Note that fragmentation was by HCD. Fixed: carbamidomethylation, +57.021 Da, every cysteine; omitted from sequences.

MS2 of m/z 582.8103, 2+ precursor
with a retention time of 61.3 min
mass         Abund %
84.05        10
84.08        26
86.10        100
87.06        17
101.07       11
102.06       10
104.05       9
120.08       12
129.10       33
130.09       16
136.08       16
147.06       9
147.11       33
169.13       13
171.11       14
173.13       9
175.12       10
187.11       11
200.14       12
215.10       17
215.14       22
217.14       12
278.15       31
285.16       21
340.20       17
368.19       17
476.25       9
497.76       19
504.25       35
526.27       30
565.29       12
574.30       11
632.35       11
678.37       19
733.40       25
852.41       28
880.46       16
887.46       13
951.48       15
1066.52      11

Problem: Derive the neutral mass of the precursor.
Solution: 1163.606 Da; that is (m/z − 1.00728) times 2.

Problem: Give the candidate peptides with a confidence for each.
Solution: LGNFTKPEMK (confidence 99%)

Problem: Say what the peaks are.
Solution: 147.11 -> y1, 278.15 -> y2, 504.25 -> y4, 632.35 -> y5, 733.40 -> y6, 880.46 -> y7, 497.76 -> y8++, 526.27 -> y9++, 171.11 -> b2, 285.16 -> b3, 887.46 -> b8, 129.10 -> y1-H2O, 130.09 -> y1-NH3, 84.05 -> imm E-H2O, 84.08 -> imm K-NH3, 86.10 -> imm L/I, 87.06 -> imm N, 102.06 -> imm E, 104.05 -> imm M, 120.08 -> imm F

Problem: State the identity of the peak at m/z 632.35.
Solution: The ion at m/z 632.35 is y5, corresponding to the last 5 residues (KPEMK), charge 1+.